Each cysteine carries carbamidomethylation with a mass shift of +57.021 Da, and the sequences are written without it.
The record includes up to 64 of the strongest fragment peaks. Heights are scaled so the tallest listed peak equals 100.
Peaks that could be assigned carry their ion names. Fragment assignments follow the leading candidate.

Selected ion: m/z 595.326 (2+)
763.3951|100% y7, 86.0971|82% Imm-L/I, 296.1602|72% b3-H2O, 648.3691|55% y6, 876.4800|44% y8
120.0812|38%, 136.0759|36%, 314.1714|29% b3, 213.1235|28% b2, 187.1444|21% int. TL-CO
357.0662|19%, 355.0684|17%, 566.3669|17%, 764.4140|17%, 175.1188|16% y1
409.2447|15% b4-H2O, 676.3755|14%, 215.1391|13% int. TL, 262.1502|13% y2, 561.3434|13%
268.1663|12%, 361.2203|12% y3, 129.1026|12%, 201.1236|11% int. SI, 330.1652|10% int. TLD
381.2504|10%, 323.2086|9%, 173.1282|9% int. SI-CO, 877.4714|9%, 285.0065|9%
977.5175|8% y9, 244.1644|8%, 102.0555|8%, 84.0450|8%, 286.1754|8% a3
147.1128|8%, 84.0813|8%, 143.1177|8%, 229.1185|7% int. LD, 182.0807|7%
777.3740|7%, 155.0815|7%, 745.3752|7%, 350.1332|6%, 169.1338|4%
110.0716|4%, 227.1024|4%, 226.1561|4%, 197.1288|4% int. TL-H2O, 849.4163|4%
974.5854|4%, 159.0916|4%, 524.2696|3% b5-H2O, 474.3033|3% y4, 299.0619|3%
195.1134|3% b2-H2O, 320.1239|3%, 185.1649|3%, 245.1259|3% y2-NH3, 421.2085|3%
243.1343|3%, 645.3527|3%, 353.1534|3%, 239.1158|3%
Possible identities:
1. (+27.99)-LATLDSSIVSR, 0.85
Calculated monoisotopic mass: 1188.6350 Da | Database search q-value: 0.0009 | Stretches of unproven order: L1-A2

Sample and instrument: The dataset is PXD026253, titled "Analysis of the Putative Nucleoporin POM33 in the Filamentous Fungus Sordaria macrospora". Source species: Sordaria macrospora. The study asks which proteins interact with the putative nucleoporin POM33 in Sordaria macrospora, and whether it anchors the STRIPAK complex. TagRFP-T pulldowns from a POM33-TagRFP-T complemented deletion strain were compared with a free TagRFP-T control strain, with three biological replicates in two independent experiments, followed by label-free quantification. Protease used: trypsin. The mass spectrometer used for acquisition was Q Exactive HF. The software merged each recognised isotope cluster into one peak at charge 1.